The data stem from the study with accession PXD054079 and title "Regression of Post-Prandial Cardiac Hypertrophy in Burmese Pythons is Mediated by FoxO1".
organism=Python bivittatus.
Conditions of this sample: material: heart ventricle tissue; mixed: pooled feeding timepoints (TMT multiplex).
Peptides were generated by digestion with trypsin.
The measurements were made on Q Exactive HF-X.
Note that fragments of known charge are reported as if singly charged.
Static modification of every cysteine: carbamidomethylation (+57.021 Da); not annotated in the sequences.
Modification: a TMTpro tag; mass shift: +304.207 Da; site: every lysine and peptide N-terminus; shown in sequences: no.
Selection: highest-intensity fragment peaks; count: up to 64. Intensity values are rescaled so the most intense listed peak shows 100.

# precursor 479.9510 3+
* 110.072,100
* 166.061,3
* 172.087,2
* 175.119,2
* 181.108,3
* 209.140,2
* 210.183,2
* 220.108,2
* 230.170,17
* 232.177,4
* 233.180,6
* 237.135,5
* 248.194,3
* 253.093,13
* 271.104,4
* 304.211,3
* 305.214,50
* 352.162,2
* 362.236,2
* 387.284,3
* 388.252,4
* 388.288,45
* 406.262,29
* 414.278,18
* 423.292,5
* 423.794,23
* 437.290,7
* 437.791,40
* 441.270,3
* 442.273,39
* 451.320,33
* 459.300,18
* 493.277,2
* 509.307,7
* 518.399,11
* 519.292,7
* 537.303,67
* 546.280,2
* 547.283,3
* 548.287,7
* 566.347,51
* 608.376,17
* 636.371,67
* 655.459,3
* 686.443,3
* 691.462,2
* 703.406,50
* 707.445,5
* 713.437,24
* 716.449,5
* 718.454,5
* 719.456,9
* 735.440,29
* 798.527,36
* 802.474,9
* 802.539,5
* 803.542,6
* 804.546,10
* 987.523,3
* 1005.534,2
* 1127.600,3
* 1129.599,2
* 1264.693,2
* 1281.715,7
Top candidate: TMVVHDK (99%)
Elemental formula: C51[13C]14H110N12[15N]4O17S
Mass error: +0.4 ppm
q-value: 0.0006
Neutral mass: 1436.831 Da
Order not shown by the fragments: none
Ion assignments: 110.072 immonium H, 537.303 b2, 636.371 b3, 566.347 y2, 703.406 y3, 305.214 whole tag, 442.273 y5-H2O^2+, 451.320 y1, 406.262 b1, 735.440 b4, 608.376 a3, 253.093 int. HD, 802.474 y4, 519.292 b2-H2O, 509.307 a2, 237.135 int. VH, 707.445 a4, 987.523 b6, 352.162 int. VHD, 209.140 int. VH-CO